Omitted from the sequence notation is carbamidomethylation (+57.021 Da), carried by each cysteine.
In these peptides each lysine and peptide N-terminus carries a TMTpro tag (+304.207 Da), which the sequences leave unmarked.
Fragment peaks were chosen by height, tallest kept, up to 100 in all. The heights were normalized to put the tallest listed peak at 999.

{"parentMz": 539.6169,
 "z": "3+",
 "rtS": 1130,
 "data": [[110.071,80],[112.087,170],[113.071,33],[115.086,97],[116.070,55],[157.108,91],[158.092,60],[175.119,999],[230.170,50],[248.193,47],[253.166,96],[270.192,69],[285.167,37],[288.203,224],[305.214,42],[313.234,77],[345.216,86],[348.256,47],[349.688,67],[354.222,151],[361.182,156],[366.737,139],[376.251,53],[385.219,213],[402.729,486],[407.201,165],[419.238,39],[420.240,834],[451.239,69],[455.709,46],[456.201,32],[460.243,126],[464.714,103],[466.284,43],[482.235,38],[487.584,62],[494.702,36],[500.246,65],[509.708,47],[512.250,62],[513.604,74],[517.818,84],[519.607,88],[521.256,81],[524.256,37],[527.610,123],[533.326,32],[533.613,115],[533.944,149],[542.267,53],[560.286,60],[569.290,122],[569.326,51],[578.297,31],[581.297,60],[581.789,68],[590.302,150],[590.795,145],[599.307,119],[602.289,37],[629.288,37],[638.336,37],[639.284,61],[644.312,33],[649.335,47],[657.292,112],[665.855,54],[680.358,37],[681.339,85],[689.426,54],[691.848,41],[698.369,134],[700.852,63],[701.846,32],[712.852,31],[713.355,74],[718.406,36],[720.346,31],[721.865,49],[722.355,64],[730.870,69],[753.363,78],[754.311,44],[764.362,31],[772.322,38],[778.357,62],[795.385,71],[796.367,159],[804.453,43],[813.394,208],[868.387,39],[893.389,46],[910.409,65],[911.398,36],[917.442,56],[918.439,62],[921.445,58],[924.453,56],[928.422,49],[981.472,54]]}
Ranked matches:
* DLRN[Deamidated]DEHTRR: confident, 99%
Chemical formula: C59[13C]7H110N22[15N]2O23
Calculated mass: 1615.8351 Da
Organism: Homo sapiens
Measured neutral mass: 1615.829 Da
Peaks accounted for:
110.07 → H immonium
112.09 → R-NH3 immonium
157.11 → y1-H2O
158.09 → y1-NH3
175.12 → y1
270.19 → int. LR
285.17 → y4++
305.21 → cleaved tag
345.22 → b3++
349.69 → y5++
385.22 → int. LRN[Deamidated]
402.73 → b4++
407.20 → y6++
420.24 → b1
451.24 → b5-H2O++
455.71 → y7-H2O++
456.20 → y7-NH3++
460.24 → b5++
464.71 → y7++
500.25 → int. LRN[Deamidated]D
524.26 → int. EHTR
533.33 → b2
533.61 → prec-H2O+++
533.94 → prec-NH3+++
569.33 → y4
590.30 → y9-H2O++
590.80 → y9-NH3++
599.31 → y9++
680.36 → y5-H2O
681.34 → y5-NH3
689.43 → b3
698.37 → y5
713.36 → b9-NH3++
721.87 → b9++
795.39 → y6-H2O
796.37 → y6-NH3
804.45 → b4
813.39 → y6
910.41 → y7-H2O
911.40 → y7-NH3
928.42 → y7

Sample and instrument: The biological material was derived from Homo sapiens. Digestion protease: trypsin. How were the spectra acquired? On Orbitrap Exploris 480, using HCD.